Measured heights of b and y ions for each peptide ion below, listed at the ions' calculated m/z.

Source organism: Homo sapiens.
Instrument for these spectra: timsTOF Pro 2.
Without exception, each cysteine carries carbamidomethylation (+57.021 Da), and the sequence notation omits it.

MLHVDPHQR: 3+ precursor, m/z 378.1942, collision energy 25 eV
220.62;34 y3^2+,
269.15;46 y4^2+,
303.18;78 y2,
382.19;86 b3,
440.24;87 y3,
444.73;35 y7^2+,
537.29;100 y4,
596.29;27 b5,
652.32;62 y5,
751.38;28 y6

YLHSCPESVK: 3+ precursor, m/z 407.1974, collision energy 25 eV
246.18;100 y2,
280.16;18 y5^2+,
331.14;54 b5^2+,
333.21;52 y3,
360.17;55 y6^2+,
379.67;34 b6^2+,
414.21;42 b3,
462.26;47 y4,
472.22;30 y8^2+,
501.25;44 b4,
528.76;58 y9^2+,
559.31;60 y5,
661.28;31 b5,
719.34;15 y6,
806.37;54 y7,
887.37;44 b7,
943.43;15 y8

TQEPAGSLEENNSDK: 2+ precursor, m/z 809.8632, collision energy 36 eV
359.16;100 b3,
456.21;15 b4,
463.21;37 y4,
527.25;68 b5,
706.30;48 y6,
835.34;24 y7,
1092.48;11 y10

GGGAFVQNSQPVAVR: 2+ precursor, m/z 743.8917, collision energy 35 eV
243.11;26 b4,
274.19;8 y2,
345.22;18 y3,
390.18;39 b5,
489.25;40 b6,
541.35;100 y5,
617.30;20 b7,
669.40;24 y6,
731.35;27 b8,
756.44;17 y7,
818.38;34 b9,
870.48;56 y8,
946.44;33 b10,
998.54;73 y9,
1097.61;15 y10

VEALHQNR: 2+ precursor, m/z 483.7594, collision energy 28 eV
229.12;11 b2,
289.16;12 y2,
300.16;29 b3,
413.24;6 b4,
417.22;31 y3,
550.30;12 b5,
554.28;100 y4,
667.36;21 y5,
678.36;6 b6,
738.40;65 y6,
867.44;22 y7

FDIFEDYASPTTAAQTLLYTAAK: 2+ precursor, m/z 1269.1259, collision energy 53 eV
289.19;86 y3,
390.23;100 y4,
523.26;88 b4,
767.32;75 b6,
779.47;18 y7,
1001.43;68 b8,
1088.46;61 b9

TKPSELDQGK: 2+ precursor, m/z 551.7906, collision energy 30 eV
230.15;15 b2,
332.19;10 y3,
447.22;9 y4,
543.28;10 b5,
560.30;3 y5,
689.35;24 y6,
771.39;3 b7,
776.38;19 y7,
873.43;100 y8

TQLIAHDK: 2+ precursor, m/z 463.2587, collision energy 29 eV
230.11;23 b2,
262.14;57 y2,
343.20;19 b3,
399.20;40 y3,
470.24;42 y4,
583.32;66 y5,
696.40;100 y6,
779.40;17 b7,
824.46;5 y7

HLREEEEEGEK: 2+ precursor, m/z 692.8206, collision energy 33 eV
251.15;42 b2,
276.16;70 y2,
333.18;56 y3,
407.25;56 b3,
462.22;100 y4,
536.29;12 b4,
591.26;14 y5,
665.34;14 b5,
720.30;44 y6,
794.38;58 b6,
849.35;12 y7,
923.42;53 b7,
1052.46;56 b8,
1109.49;11 b9,
1134.49;11 y9,
1238.53;31 b10